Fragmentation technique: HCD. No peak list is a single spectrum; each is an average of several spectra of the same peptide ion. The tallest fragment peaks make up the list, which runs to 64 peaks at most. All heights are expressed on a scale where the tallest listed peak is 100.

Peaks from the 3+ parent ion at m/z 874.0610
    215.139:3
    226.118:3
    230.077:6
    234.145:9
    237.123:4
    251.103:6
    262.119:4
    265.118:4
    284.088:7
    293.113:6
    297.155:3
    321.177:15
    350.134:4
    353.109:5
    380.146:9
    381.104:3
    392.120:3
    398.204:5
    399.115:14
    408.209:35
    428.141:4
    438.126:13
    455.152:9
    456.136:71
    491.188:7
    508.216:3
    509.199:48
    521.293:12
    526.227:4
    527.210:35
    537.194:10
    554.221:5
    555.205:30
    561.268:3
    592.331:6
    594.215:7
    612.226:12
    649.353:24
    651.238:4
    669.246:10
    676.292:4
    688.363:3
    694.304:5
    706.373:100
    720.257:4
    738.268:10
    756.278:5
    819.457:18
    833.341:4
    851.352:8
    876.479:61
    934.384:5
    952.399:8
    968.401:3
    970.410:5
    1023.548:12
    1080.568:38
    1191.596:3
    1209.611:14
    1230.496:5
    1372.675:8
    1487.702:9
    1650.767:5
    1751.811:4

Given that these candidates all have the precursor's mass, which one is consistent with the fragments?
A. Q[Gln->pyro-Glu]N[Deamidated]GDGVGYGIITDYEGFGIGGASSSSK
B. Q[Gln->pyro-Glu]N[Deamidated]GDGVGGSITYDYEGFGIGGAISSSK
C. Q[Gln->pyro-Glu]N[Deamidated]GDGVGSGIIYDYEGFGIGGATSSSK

B, sequence Q[Gln->pyro-Glu]N[Deamidated]GDGVGGSITYDYEGFGIGGAISSSK. b and y ions matched to peaks: 8 for A, 24 for B and 10 for C.

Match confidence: 0.99
Peaks accounted for:
706.373,y8
456.136,b5
876.479,y10
1080.568,y12
408.209,y4
527.210,a6
555.205,b6
649.353,y7
819.457,y9
321.177,y3
399.115,b4
1209.611,y13
438.126,b5-H2O
612.226,b7
521.293,y5
1023.548,y11
738.268,b9-H2O
537.194,b6-H2O
669.246,b8
234.145,y2
1487.702,y15
380.146,internal-TYD
851.352,b10-H2O
1372.675,y14
952.399,b11-H2O
284.088,b3
594.215,b7-H2O
293.113,internal-YE
230.077,internal-GDG
592.331,y6
1650.767,y16
970.410,b11
1230.496,b13-H2O
756.278,b9
262.119,internal-GFG
265.118,internal-TY
428.141,a5
651.238,b8-H2O
237.123,internal-TY-CO
350.134,internal-YEG
1751.811,y17
381.104,b4-H2O
1191.596,y13-H2O
688.363,y8-H2O
215.139,internal-IT